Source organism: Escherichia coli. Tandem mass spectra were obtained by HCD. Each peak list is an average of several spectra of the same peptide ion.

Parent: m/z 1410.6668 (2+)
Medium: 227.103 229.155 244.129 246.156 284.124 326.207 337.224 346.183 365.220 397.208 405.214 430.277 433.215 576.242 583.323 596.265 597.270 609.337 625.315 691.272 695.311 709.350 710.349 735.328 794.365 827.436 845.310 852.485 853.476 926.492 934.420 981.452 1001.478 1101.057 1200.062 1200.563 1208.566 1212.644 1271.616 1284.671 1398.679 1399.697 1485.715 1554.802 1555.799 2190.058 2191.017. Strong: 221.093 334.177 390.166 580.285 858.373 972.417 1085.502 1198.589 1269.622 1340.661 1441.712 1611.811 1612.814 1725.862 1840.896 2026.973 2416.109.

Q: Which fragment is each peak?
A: {"346.183": "y3", "433.215": "y4", "580.285": "y5", "695.311": "y6", "858.373": "y7", "972.417": "y8", "1085.502": "y9", "1198.589": "y10", "1269.622": "y11", "1340.661": "y12", "1441.712": "y13", "1554.802": "y14", "1611.811": "y15", "1725.862": "y16", "1840.896": "y17", "2026.973": "y18", "2416.109": "y21", "1208.566": "y21^2+", "221.093": "b2", "334.177": "b3", "405.214": "b4", "794.365": "b7", "1200.062": "y21-NH3^2+", "227.103": "internal-PE", "244.129": "internal-TAA", "390.166": "internal-PEY", "576.242": "internal-PEYW", "691.272": "internal-PEYWD", "1200.563": "y21-NH3^2+ 13C", "1555.799": "y14 13C", "1612.814": "y15 13C"}

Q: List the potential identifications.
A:
1. GYIAPEYWDNGITAALLNYDFSGNR (prob. 99%)

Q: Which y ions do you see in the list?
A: y3, y4, y5, y6, y7, y8, y9, y10, y11, y12, y13, y14, y15, y16, y17, y18 and y21.

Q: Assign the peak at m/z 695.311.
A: mz=695.311; ion=y6; description=the last 6 residues (DFSGNR), charge 1+